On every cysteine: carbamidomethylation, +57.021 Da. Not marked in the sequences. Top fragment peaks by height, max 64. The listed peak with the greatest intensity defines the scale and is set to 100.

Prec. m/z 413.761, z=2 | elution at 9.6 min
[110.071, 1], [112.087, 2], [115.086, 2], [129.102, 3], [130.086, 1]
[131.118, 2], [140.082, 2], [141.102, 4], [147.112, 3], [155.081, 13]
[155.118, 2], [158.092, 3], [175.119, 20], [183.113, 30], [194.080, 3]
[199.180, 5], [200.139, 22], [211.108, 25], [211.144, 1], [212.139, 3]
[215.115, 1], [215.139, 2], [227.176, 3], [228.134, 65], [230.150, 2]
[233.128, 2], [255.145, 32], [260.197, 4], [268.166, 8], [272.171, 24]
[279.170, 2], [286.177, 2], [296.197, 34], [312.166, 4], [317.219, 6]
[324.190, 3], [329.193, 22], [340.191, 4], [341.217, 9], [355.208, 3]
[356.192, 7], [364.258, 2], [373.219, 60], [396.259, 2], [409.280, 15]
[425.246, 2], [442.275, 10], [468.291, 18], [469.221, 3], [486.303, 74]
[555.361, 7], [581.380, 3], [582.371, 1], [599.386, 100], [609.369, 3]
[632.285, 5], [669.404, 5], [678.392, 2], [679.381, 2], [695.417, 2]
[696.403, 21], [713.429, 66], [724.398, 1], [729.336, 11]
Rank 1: INIITPR
Posterior probability: 60%
Other candidates: LNLLTPR (confidence 40%)
Fragment annotation for the first candidate:
[110.071, 1] ?, [112.087, 2] imm(R-NH3), [115.086, 2] ?, [129.102, 3] ?, [130.086, 1] ?
[131.118, 2] ?, [140.082, 2] ?, [141.102, 4] ?, [147.112, 3] ?, [155.081, 13] ?
[155.118, 2] ?, [158.092, 3] y1-NH3, [175.119, 20] y1, [183.113, 30] ?, [194.080, 3] ?
[199.180, 5] int II-CO, [200.139, 22] a2, [211.108, 25] b2-NH3, [211.144, 1] ?, [212.139, 3] ?
[215.115, 1] ?, [215.139, 2] int IT, [227.176, 3] int II, [228.134, 65] b2, [230.150, 2] ?
[233.128, 2] ?, [255.145, 32] y2-NH3, [260.197, 4] ?, [268.166, 8] ?, [272.171, 24] y2
[279.170, 2] ?, [286.177, 2] ?, [296.197, 34] ?, [312.166, 4] ?, [317.219, 6] ?
[324.190, 3] b3-NH3, [329.193, 22] ?, [340.191, 4] ?, [341.217, 9] b3, [355.208, 3] y3-H2O
[356.192, 7] y3-NH3, [364.258, 2] ?, [373.219, 60] y3, [396.259, 2] ?, [409.280, 15] ?
[425.246, 2] ?, [442.275, 10] ?, [468.291, 18] y4-H2O, [469.221, 3] ?, [486.303, 74] y4
[555.361, 7] ?, [581.380, 3] y5-H2O, [582.371, 1] ?, [599.386, 100] y5, [609.369, 3] ?
[632.285, 5] ?, [669.404, 5] ?, [678.392, 2] ?, [679.381, 2] ?, [695.417, 2] y6-H2O
[696.403, 21] y6-NH3, [713.429, 66] y6, [724.398, 1] ?, [729.336, 11] ?

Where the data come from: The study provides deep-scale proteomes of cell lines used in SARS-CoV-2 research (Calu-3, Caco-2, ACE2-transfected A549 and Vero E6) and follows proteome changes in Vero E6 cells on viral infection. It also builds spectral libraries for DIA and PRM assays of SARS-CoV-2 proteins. Enzyme used for proteolysis: trypsin. Data were collected on Orbitrap Fusion Lumos.